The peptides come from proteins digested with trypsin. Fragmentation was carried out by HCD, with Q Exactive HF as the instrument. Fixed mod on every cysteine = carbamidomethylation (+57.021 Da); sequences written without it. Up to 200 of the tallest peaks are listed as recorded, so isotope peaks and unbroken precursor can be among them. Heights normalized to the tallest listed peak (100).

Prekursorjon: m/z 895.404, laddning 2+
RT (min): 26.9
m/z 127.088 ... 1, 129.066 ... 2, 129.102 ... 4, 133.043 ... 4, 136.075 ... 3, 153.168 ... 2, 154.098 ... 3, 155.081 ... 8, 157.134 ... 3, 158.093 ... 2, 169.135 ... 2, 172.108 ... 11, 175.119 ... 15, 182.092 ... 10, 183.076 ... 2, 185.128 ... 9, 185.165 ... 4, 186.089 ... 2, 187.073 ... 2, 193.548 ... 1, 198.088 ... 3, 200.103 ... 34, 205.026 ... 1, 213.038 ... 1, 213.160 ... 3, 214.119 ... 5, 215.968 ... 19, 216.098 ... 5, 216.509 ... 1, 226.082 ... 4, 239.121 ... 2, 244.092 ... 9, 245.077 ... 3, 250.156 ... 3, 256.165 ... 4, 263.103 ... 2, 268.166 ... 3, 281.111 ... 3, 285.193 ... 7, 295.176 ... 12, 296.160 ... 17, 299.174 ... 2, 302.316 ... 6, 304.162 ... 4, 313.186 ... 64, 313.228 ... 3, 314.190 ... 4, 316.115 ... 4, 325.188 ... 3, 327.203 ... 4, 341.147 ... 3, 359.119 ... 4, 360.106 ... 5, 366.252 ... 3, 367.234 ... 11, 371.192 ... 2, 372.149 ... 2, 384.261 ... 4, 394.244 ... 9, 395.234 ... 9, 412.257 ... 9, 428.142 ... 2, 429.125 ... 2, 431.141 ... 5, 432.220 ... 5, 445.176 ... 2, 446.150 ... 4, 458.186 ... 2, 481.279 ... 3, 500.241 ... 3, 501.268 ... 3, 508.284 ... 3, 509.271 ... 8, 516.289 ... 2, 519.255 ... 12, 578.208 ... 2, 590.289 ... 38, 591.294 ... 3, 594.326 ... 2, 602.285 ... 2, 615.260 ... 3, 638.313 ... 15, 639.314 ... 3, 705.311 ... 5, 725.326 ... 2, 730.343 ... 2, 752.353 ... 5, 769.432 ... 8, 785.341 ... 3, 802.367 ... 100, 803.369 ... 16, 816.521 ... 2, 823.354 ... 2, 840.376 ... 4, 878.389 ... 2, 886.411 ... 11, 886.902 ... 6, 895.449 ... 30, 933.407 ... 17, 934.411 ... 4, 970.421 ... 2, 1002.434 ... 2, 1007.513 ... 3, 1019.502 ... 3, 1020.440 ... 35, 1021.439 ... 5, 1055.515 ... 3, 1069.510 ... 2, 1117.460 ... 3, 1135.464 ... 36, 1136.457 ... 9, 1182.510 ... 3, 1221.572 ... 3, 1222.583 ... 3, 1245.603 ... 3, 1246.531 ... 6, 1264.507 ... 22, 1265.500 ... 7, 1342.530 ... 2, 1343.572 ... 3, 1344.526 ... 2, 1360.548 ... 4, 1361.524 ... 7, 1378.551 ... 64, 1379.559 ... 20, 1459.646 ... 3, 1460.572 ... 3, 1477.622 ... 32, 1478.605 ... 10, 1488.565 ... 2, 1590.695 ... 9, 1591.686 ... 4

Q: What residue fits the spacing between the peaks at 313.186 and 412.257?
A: Delta = 99.071; match: valine (V) (residue mass 99.068).

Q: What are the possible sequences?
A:
- QALVNEDSMPDASQER: secure, 99%

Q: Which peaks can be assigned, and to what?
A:
int. AL-CO: 157.134
y1-NH3+: 158.093
a2+: 172.108
y1+: 175.119
b2-H2O+: 182.092
b2-NH3+: 183.076
int. AL: 185.128
int. LV-CO: 185.165
int. DA: 187.073
int. SQ-H2O: 198.088
b2+: 200.103
int. LV: 213.160
int. VN: 214.119
int. SQ: 216.098
int. NE-H2O: 226.082
int. NE: 244.092
int. ED: 245.077
a3+: 285.193
b3-H2O+: 295.176
b3-NH3+: 296.160
y2+: 304.162
b3+: 313.186
b3+ iso1: 314.190
int. LVN: 327.203
int. NED: 359.119
a4+: 384.261
b4-H2O+: 394.244
b4-NH3+: 395.234
b4+: 412.257
y3+: 432.220
int. NEDS: 446.150
int. VNED: 458.186
b5-H2O+: 508.284
b5-NH3+: 509.271
y4+: 519.255
y5+: 590.289
y5+ iso1: 591.294
b6-NH3+: 638.313
b6-NH3+ iso1: 639.314
y6+: 705.311
b7-H2O+: 752.353
y7-NH3+: 785.341
y7+: 802.367
y7+ iso1: 803.369
b8-NH3+: 840.376
y8+: 933.407
y8+ iso1: 934.411
b9-H2O+: 970.421
y9-H2O+: 1002.434
y9+: 1020.440
y9+ iso1: 1021.439
y10-H2O+: 1117.460
y10+: 1135.464
b11-H2O+: 1182.510
y11+: 1264.507
y11+ iso1: 1265.500
y12-H2O+: 1360.548
y12-NH3+: 1361.524
y12+: 1378.551
y12+ iso1: 1379.559
y13+: 1477.622
y14+: 1590.695
y14+ iso1: 1591.686

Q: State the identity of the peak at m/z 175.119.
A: The peak at m/z 175.119 is the ion y1+, which here means the last residue (R), charge 1+.

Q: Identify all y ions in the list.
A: y1, y2, y3, y4, y5, y6, y7, y8, y9, y10, y11, y12, y13 and y14.

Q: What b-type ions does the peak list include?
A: b2, b3 and b4.